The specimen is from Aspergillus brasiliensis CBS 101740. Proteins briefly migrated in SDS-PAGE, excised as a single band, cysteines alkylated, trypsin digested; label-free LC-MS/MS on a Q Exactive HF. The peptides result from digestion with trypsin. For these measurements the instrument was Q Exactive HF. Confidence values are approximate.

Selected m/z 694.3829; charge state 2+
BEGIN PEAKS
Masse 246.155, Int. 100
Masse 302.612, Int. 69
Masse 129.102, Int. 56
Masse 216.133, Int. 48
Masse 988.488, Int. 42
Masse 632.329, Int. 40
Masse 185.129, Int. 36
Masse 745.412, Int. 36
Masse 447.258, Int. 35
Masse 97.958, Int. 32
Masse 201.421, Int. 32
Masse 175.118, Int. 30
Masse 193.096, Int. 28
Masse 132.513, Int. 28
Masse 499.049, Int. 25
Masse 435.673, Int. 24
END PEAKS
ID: LASKDQIASLDAR
Conf.: confident, 99%
Modified residues: none | Chemical formula: C58H102N18O21 | Mass error: +3.3 ppm | Cleavages seen: 6 of 12 | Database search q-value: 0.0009 | Protein match: L-type lectin-like domain-containing protein (ASPBRDRAFT_136332, A0A1L9U6E5) | Protein positions: 318-330 | Organism: Aspergillus brasiliensis | Precursor neutral mass: 1386.751 Da | Residues the ladder does not order: L1-A2, S3-K4, D5-Q6, A8-D11
Labelled peaks: 175.118 (y1) | 185.129 (b2) | 216.133 (int. SK) | 246.155 (y2) | 632.329 (y6) | 745.412 (y7) | 988.488 (y9)